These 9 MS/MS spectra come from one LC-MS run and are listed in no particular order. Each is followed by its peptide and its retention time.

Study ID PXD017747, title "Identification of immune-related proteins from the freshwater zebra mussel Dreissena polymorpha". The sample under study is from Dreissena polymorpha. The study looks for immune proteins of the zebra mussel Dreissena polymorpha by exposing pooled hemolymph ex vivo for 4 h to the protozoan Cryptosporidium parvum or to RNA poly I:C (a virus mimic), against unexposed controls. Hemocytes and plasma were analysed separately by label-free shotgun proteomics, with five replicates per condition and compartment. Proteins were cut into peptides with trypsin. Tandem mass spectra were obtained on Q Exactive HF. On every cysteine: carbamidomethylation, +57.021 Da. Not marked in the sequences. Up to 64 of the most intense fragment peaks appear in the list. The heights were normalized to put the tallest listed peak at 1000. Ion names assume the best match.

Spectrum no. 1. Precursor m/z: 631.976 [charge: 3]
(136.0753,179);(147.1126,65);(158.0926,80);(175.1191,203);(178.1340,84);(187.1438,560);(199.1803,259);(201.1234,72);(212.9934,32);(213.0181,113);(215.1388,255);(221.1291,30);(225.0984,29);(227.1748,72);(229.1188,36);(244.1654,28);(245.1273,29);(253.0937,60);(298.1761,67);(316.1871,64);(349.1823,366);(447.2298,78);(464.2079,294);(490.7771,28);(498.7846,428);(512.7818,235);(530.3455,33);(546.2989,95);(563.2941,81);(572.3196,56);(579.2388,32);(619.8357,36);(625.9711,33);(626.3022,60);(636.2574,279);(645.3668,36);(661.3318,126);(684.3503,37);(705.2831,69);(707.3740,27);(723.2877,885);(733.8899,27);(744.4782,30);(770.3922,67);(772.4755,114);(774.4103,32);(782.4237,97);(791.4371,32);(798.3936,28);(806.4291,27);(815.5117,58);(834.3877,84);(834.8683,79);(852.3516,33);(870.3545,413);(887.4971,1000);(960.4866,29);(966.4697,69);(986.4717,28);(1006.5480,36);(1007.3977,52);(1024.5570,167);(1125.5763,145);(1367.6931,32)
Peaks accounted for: 158.0926: y(1)-NH3, 175.1191: y(1), 199.1803: a(2), 225.0984: internal-DH-CO, 227.1748: b(2), 245.1273: y(2)-NH3, 253.0937: internal-DH, 349.1823: y(3), 464.2079: y(4), 512.7818: b(8)^2+, 530.3455: b(4), 546.2989: internal-FRLE, 579.2388: y(5), 625.9711: p-H2O^3+, 626.3022: p-NH3^3+, 636.2574: y(6), 705.2831: y(7)-H2O, 723.2877: y(7), 744.4782: a(6), 772.4755: b(6), 852.3516: y(8)-H2O, 870.3545: y(8), 887.4971: b(7), 1006.5480: b(8)-H2O, 1024.5570: b(8)
Best hit: LIFRLEDHFSGDDSSR
ID confidence: high
Elution time: 58.0 minutes

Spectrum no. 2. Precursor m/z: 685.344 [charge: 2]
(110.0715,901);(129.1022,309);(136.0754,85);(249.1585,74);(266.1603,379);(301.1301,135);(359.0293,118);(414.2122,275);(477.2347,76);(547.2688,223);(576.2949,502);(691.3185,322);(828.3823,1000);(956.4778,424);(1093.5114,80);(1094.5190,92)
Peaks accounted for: 110.0715: immonium H, 136.0754: immonium Y, 249.1585: a(2), 266.1603: internal-HK, 301.1301: internal-YH, 414.2122: b(3), 547.2688: y(9)^2+, 576.2949: y(5), 691.3185: y(6), 828.3823: y(7), 956.4778: y(8), 1093.5114: y(9), 1094.5190: y(9) iso1
Best hit: IYHKHDVGNMR
ID confidence: high
Elution time: 12.3 minutes

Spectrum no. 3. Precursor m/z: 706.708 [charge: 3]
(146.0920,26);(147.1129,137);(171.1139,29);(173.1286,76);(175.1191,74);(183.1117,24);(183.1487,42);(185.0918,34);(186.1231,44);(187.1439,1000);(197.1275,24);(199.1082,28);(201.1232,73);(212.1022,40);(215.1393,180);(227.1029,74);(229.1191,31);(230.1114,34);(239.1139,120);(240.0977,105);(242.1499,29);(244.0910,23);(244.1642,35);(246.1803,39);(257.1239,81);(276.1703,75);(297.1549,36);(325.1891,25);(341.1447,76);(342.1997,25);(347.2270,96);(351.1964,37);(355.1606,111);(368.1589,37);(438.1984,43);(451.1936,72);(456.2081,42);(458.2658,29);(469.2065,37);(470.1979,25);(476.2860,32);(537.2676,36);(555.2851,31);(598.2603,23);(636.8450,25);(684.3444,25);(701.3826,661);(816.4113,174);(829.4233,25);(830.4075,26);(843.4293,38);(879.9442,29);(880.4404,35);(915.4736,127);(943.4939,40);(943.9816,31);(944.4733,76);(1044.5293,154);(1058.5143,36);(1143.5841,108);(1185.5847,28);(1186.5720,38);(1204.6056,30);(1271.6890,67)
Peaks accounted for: 147.1129: y(1), 173.1286: internal-TV-CO, 183.1117: internal-TV-H2O, 187.1439: a(2), 197.1275: b(2)-H2O, 199.1082: internal-PE-CO, 201.1232: internal-TV, 212.1022: internal-QT-H2O, 215.1393: b(2), 227.1029: internal-PE, 229.1191: internal-VE, 230.1114: internal-QT, 242.1499: internal-LQ, 246.1803: y(2), 257.1239: internal-QQ, 276.1703: internal-FK, 325.1891: b(3)-H2O, 347.2270: y(3), 351.1964: y(6)^2+, 355.1606: internal-PEQ, 456.2081: internal-PEQT, 458.2658: y(4)-NH3, 476.2860: internal-TFKV, 684.3444: y(6)-NH3, 701.3826: y(6), 816.4113: y(7), 829.4233: b(7)-H2O, 830.4075: b(7)-NH3, 879.9442: y(15)-NH3^2+, 880.4404: y(15)-NH3^2+ iso1, 915.4736: y(8), 943.4939: y(16)-H2O^2+, 943.9816: y(16)-NH3^2+, 1044.5293: y(9), 1143.5841: y(10), 1271.6890: y(11)
Best hit: TLQQQTFKVEVDPEQTVK
ID confidence: high
Elution time: 54.4 minutes

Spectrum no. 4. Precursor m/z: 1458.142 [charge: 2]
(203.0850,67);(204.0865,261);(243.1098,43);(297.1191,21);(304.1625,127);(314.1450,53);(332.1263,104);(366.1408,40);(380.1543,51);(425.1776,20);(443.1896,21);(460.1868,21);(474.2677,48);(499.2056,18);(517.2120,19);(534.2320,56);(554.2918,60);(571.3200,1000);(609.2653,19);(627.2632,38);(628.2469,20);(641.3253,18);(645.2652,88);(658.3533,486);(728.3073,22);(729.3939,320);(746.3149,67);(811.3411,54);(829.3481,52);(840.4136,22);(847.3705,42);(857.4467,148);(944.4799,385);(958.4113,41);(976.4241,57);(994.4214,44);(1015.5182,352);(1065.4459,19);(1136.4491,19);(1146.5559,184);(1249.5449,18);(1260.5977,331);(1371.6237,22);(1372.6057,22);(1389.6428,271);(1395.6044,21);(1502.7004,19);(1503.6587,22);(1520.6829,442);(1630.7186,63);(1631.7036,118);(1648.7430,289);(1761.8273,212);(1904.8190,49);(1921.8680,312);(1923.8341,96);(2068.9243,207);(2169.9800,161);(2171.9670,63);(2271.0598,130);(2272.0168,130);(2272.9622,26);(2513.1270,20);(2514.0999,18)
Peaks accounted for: 203.0850: b(2), 243.1098: internal-GGQ, 304.1625: y(2), 314.1450: internal-AGGQ, 332.1263: b(3), 460.1868: b(5), 474.2677: y(4), 517.2120: b(6), 554.2918: y(5)-NH3, 571.3200: y(5), 641.3253: y(6)-NH3, 645.2652: b(7), 658.3533: y(6), 728.3073: b(8)-H2O, 729.3939: y(7), 746.3149: b(8), 829.3481: b(9)-H2O, 840.4136: y(8)-NH3, 857.4467: y(8), 944.4799: y(9), 976.4241: b(10)-H2O, 994.4214: b(10), 1015.5182: y(10), 1136.4491: b(11)-H2O, 1146.5559: y(11), 1249.5449: b(12)-H2O, 1260.5977: y(12), 1371.6237: y(13)-H2O, 1372.6057: y(13)-NH3, 1389.6428: y(13), 1395.6044: b(13), 1503.6587: y(14)-NH3, 1520.6829: y(14), 1630.7186: y(15)-H2O, 1631.7036: y(15)-NH3, 1648.7430: y(15), 1761.8273: y(16), 1904.8190: y(17)-NH3, 1921.8680: y(17), 2068.9243: y(18), 2169.9800: y(19), 2513.1270: y(23)
Best hit: AMEAGGQTTFCLQMENMASQASPGIER
ID confidence: high
Elution time: 77.2 minutes

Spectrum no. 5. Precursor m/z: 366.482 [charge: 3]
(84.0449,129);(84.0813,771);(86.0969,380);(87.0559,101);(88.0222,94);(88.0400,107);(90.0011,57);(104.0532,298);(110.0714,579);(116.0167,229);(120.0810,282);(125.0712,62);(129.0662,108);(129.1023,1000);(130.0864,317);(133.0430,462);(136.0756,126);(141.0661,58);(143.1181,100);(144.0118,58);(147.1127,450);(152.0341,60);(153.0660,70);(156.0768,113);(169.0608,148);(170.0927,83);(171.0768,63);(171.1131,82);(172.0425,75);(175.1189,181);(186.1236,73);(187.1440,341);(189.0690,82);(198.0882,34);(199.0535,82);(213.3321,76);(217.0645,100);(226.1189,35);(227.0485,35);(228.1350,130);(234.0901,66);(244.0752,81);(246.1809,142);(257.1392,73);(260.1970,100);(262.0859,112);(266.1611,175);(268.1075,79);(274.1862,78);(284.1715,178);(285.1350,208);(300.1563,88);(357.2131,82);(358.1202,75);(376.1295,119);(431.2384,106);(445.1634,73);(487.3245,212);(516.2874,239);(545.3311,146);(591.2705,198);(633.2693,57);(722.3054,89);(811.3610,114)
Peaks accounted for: 84.0813: immonium K-NH3, 87.0559: immonium N, 104.0532: immonium M, 110.0714: immonium H, 120.0810: immonium F, 129.1023: y(1)-H2O, 130.0864: y(1)-NH3, 133.0430: a(1), 147.1127: y(1), 234.0901: a(2), 244.0752: b(2)-H2O, 262.0859: b(2), 266.1611: y(2)-H2O, 284.1715: y(2), 358.1202: b(3)-H2O, 376.1295: b(3), 431.2384: y(3), 445.1634: internal-CFH, 591.2705: y(4), 722.3054: y(5)
Best hit: CTNMCFHK
ID confidence: high
Elution time: 21.1 minutes

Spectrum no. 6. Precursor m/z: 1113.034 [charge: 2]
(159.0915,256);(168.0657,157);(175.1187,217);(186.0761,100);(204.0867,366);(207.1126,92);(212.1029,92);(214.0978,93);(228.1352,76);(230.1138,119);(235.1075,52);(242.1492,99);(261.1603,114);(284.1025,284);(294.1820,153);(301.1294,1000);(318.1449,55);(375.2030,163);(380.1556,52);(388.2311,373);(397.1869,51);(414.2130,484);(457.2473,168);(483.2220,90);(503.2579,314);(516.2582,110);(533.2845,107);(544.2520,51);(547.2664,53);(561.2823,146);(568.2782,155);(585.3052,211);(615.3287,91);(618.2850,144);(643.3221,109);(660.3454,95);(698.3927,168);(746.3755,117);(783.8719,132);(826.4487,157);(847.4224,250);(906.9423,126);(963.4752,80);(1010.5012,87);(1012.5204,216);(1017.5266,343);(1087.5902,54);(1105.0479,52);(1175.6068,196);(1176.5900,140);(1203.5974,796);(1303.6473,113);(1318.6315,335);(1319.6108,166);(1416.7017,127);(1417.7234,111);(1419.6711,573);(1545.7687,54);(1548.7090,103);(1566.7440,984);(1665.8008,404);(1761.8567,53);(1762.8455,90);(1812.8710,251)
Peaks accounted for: 159.0915: immonium W, 207.1126: a(2), 235.1075: b(2), 294.1820: y(2), 318.1449: b(3)-H2O, 457.2473: y(3), 568.2782: y(4)-NH3, 585.3052: y(4), 698.3927: y(5), 826.4487: y(6), 1012.5204: y(7), 1175.6068: y(8), 1303.6473: y(9), 1545.7687: y(11), 1761.8567: y(13), 1762.8455: y(13) iso1
Best hit: FSTQSEELQYWQIQYFK
ID confidence: high
Elution time: 80.5 minutes

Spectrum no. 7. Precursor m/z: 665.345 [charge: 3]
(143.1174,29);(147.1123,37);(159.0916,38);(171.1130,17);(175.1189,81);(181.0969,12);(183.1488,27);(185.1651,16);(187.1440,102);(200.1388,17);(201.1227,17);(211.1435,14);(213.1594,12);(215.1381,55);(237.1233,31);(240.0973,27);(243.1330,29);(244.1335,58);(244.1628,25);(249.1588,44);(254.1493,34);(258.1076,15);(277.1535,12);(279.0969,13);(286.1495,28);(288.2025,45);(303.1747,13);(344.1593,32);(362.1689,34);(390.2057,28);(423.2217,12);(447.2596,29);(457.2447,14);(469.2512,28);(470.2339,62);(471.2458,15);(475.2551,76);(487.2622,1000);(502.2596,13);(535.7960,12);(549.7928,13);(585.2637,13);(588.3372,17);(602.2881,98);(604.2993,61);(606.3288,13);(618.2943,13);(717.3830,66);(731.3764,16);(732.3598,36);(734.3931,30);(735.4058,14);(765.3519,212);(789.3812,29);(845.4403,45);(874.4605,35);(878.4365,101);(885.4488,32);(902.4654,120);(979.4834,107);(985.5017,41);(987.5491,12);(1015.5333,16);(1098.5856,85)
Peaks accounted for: 143.1174: internal-GL-CO, 171.1130: internal-GL, 175.1189: y(1), 183.1488: a(2), 187.1440: internal-LT-CO, 211.1435: b(2), 215.1381: internal-LT, 240.0973: internal-EQ-H2O, 243.1330: internal-LE, 244.1335: y(4)^2+, 249.1588: internal-YL-CO, 258.1076: internal-EQ, 277.1535: internal-YL, 279.0969: internal-YD, 286.1495: y(2)-NH3, 303.1747: y(2), 344.1593: internal-PTY-H2O, 362.1689: internal-PTY, 390.2057: y(3), 447.2596: a(4), 457.2447: b(4)-H2O, 469.2512: y(4)-H2O, 470.2339: y(4)-NH3, 475.2551: b(4), 487.2622: y(4), 585.2637: y(5)-NH3, 588.3372: b(5), 602.2881: y(5), 604.2993: internal-PTYLE, 717.3830: b(6), 732.3598: internal-PTYLEQ, 765.3519: y(6), 845.4403: b(7), 874.4605: a(8), 878.4365: y(7), 902.4654: b(8), 979.4834: y(8), 1098.5856: b(10)-H2O
Best hit: IPTYLEQGLTLYDPSQR
ID confidence: high
Elution time: 79.2 minutes

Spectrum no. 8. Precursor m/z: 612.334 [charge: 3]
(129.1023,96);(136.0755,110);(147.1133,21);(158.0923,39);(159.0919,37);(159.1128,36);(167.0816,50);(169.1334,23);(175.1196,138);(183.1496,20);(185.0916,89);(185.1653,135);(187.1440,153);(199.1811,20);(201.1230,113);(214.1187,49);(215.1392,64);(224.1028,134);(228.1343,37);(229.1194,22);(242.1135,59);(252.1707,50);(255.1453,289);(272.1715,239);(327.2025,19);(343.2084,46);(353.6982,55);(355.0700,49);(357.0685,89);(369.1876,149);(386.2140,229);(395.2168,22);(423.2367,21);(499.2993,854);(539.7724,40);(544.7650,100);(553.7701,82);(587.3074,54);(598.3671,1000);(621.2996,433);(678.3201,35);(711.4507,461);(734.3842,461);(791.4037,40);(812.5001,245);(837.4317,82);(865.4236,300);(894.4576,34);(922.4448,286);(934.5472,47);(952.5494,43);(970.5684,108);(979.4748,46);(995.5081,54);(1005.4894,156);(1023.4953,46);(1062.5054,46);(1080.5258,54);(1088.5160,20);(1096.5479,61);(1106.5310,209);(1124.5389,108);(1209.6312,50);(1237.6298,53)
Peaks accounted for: 136.0755: immonium Y, 158.0923: y(1)-NH3, 159.1128: a(2), 175.1196: y(1), 187.1440: internal-TL-CO, 201.1230: internal-DL-CO, 215.1392: internal-TL, 228.1343: internal-IN, 229.1194: internal-DL, 255.1453: y(2)-NH3, 272.1715: y(2), 327.2025: internal-VIN, 343.2084: b(3), 369.1876: y(3)-NH3, 386.2140: y(3), 499.2993: y(4), 553.7701: b(10)-H2O^2+, 598.3671: y(5), 621.2996: b(5), 711.4507: y(6), 734.3842: b(6), 812.5001: y(7), 837.4317: a(7), 865.4236: b(7), 922.4448: b(8), 952.5494: y(9)-H2O, 970.5684: y(9), 1005.4894: b(9)-H2O, 1023.4953: b(9), 1096.5479: a(10), 1106.5310: b(10)-H2O, 1124.5389: b(10), 1209.6312: a(11), 1237.6298: b(11)
Best hit: SVRYDLMGTTLVINPR
ID confidence: high
Elution time: 71.5 minutes

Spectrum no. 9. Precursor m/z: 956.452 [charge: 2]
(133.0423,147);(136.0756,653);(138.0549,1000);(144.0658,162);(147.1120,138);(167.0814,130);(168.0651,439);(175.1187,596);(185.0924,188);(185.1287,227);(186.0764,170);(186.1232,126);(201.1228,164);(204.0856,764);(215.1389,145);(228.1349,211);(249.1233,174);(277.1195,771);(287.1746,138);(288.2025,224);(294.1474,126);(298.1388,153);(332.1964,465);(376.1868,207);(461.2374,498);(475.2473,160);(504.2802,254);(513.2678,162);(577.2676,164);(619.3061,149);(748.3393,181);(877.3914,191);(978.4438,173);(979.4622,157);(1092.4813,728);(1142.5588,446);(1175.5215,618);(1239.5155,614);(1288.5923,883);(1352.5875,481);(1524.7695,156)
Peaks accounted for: 175.1187: y(1), 185.1287: b(2), 288.2025: y(2), 332.1964: b(3), 376.1868: internal-FEV, 461.2374: b(4), 504.2802: y(4), 619.3061: y(5), 748.3393: y(6), 877.3914: y(7), 978.4438: y(8), 1092.4813: y(9), 1175.5215: y(10)-CH4SO, 1239.5155: y(10), 1352.5875: y(11)
Best hit: ALFEVLM[+15.9949]NTEEDSEIR
ID confidence: high
Elution time: 77.6 minutes